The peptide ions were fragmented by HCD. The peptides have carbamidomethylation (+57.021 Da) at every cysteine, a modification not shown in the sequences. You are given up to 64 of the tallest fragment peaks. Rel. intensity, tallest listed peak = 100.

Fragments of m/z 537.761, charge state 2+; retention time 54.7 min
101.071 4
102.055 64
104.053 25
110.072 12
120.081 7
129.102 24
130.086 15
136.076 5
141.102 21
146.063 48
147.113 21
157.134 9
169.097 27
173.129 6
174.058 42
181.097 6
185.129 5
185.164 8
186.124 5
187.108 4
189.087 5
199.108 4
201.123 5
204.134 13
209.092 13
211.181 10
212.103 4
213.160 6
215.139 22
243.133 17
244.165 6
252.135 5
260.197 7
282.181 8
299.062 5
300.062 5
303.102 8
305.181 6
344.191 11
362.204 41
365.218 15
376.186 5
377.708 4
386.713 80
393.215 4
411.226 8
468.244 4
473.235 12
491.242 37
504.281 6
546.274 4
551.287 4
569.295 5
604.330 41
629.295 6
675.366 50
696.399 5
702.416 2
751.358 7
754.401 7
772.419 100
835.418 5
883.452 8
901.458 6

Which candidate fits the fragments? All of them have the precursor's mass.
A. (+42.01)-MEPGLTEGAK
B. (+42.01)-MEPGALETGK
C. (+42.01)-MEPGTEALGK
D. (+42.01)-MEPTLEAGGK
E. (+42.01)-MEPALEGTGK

Option E: (+42.01)-MEPALEGTGK. The matched b and y ions number 7 for A, 9 for B, 8 for C, 8 for D and 12 for E.

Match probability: 0.99
Fragment annotation: 102.055: immonium E | 104.053: immonium M | 129.102: y1-18 | 130.086: y1-17 | 141.102: int(PA-28) | 146.063: a1 | 147.113: y1 | 157.134: int(AL-28) | 169.097: int(PA) | 174.058: b1 | 185.129: int(AL) | 186.124: y2-18 | 187.108: y2-17 | 204.134: y2 | 215.139: int(LE-28) | 243.133: int(LE) | 282.181: int(PAL) | 303.102: b2 | 305.181: y3 | 344.191: y4-18 | 362.204: y4 | 377.708: y8-18^2 | 386.713: y8^2 | 411.226: int(EPAL) | 468.244: int(PALEG) | 473.235: y5-18 | 491.242: y5 | 569.295: int(PALEGT) | 604.330: y6 | 675.366: y7 | 772.419: y8 | 883.452: y9-18 | 901.458: y9